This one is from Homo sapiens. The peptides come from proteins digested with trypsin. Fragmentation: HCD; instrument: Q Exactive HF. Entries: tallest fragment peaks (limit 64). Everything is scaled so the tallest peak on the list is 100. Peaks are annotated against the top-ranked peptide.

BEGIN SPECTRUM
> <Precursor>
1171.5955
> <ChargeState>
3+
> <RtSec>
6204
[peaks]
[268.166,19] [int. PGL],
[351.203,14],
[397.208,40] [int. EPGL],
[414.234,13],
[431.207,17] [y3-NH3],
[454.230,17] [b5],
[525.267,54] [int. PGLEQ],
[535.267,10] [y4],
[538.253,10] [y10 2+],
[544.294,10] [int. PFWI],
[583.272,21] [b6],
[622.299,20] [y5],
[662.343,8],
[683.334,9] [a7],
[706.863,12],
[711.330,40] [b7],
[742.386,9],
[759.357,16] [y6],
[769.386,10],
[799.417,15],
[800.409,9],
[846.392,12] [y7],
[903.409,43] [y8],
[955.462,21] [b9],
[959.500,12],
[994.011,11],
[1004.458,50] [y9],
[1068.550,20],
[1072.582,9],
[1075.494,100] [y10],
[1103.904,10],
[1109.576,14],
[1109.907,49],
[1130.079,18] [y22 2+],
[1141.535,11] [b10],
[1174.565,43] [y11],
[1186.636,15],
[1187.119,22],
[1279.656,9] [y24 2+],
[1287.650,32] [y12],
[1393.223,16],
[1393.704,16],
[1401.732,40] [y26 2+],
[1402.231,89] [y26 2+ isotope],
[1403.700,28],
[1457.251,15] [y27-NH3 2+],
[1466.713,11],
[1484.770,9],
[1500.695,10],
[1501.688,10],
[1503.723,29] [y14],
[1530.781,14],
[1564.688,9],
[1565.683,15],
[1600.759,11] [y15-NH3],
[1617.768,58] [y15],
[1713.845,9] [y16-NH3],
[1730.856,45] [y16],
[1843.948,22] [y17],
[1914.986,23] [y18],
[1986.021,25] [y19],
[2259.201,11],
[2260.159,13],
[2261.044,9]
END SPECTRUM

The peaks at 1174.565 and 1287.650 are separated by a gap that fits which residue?
They sit 113.085 apart, and that matches leucine or isoleucine (L/I) (residue mass 113.084).

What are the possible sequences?
GEPGLEQPFWISSVAALLNTDLVATGSHSSC[Propionamide]VR (99%)

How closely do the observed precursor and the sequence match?
Calculated m/z: 1171.5875; error: +6.9 ppm.

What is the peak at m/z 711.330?
Identity of m/z 711.330: b7 - the first 7 residues (GEPGLEQ), charge 1+.